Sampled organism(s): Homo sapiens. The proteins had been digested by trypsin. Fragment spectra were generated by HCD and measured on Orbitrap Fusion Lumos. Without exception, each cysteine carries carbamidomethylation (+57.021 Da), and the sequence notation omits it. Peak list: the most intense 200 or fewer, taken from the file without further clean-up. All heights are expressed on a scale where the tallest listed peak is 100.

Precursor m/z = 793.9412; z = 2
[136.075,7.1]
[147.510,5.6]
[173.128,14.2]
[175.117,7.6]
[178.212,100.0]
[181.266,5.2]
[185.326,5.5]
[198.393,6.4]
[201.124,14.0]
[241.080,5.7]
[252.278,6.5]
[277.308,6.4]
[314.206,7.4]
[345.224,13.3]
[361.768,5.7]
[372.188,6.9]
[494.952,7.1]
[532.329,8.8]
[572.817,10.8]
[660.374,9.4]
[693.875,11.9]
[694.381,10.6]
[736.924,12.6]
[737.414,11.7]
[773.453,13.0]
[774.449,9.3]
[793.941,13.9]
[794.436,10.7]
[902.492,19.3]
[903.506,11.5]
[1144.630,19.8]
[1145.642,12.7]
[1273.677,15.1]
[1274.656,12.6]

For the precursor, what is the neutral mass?
Neutral mass = 2 × (m/z − 1.00728) = 1585.868 Da.

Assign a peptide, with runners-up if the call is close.
- SLLEK[+114.0429]ELESVGIR, very high, 99%

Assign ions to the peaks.
175.117 (y1), 345.224 (y3), 660.374 (y6), 773.453 (y7), 902.492 (y8), 1144.630 (y9), 572.817 (y9^2), 1273.677 (y10), 693.875 (y11^2), 201.124 (b2), 314.206 (b3), 173.128 (a2), 793.941 (prec^2), 372.188 (int EK[+114.0429]), 694.381 (y11^2 13C), 794.436 (prec^2 13C), 1145.642 (y9 13C)

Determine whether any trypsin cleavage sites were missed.
No missed sites.

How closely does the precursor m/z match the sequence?
m/z calculated: 793.9410. Resulting error: +0.2 ppm.

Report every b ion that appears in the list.
b2 and b3.